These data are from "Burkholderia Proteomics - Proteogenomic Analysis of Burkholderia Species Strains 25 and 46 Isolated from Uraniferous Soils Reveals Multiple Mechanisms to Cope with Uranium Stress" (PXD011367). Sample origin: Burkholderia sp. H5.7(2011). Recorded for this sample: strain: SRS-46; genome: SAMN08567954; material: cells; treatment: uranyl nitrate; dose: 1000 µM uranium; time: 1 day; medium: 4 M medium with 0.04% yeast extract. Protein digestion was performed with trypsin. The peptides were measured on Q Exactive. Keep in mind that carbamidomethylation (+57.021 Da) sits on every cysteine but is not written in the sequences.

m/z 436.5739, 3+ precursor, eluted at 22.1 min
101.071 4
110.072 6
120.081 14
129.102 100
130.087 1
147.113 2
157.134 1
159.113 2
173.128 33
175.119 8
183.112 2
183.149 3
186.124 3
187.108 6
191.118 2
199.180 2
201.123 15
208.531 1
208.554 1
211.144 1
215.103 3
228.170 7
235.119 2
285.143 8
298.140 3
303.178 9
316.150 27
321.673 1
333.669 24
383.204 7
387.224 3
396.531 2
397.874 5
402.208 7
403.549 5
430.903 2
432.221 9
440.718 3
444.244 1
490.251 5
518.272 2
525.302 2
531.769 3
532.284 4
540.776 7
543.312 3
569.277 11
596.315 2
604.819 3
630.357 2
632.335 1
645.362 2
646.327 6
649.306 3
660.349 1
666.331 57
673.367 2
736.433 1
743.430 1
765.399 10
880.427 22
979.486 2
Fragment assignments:
175.119  y1 +R
303.178  y2 +Q
432.221  y3 +E
569.277  y4 +H
285.143  y4^2
666.331  y5 +P
333.669  y5^2
765.399  y6 +V
383.204  y6^2
880.427  y7 +D
440.718  y7^2
979.486  y8 +V
490.251  y8^2
540.776  y9^2 +T
604.819  y10^2 +K
403.549  y10^3
228.170  b2 +VK
543.312  b5 +TVD
649.306  y5-17
531.769  y9-18^2
596.315  y10-17^2
211.144  b2-17
525.302  b5-18
430.903  precursor-17^3
173.128  internal TV-28
183.112  internal TV-18
187.108  internal VD-28
201.123  internal TV
215.103  internal VD
235.119  internal PH
298.140  internal TVD-18
316.150  internal TVD
444.244  internal KTVD
101.071  imm Q
110.072  imm H
Putative IDs:
#1 VKTVDVPHEQR (0.99)
Precursor error: +0.4 ppm
Backbone bonds with an ion: 10 of 10
Order not shown by the fragments: none